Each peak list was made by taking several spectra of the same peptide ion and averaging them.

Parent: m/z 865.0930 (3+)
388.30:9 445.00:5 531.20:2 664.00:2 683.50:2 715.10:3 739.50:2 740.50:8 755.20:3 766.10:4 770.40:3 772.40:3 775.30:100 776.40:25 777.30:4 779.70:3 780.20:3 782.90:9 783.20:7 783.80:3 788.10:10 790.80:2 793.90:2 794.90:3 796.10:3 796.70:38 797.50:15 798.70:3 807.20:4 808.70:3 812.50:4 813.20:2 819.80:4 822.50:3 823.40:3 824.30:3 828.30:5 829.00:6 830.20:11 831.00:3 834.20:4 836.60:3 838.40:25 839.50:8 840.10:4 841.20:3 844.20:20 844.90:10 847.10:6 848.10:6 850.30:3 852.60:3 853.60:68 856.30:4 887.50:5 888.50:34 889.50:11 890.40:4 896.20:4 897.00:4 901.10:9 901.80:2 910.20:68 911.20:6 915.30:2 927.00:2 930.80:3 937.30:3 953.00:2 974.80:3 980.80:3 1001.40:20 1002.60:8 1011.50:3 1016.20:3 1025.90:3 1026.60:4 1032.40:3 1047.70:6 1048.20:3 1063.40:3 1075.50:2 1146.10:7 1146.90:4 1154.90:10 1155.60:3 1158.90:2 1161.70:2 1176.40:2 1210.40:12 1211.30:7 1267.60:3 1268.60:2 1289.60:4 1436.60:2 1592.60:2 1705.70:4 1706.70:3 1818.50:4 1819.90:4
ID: YLYLDHEEFGPDIILPM[Oxidation]DLQR (prob. 0.99)
Molecular formula: C119H177N27O36S | From protein: Prolyl 3,4-dihydroxylase ofd1 (ofd1, Q11120) | Residues: 359-379 | Taxon: Schizosaccharomyces pombe | Order taken from the database: Y1-E7, P11-I13, P16-M17, D18-L19, Q20-R21
Fragment matches:
y4: 531.20
y6 +PM[Oxidation]: 775.30
y6^2: 388.30
y7 +L: 888.50
y8 +I: 1001.40
y11^2 +PDI: 664.00
y14^2 +EFG: 830.20
b8: 1063.40
b9 +F: 1210.40
b10 +G: 1267.60
b13 +PDI: 1592.60
b13^2: 796.70
b14 +I: 1705.70
b14^2: 853.60
b15^2 +L: 910.20
b19^2: 1146.10
b13-H2O^2: 788.10
b14-H2O^2: 844.20
b15-H2O^2: 901.10
y6 13C: 776.40
y7 13C: 889.50
y8 13C: 1002.60
b9 13C: 1211.30
b10 13C: 1268.60
b14 13C: 1706.70

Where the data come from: Sample source (organism): Schizosaccharomyces pombe. Acquired with CID fragmentation. Expect fragment mass errors of up to 0.5 m/z.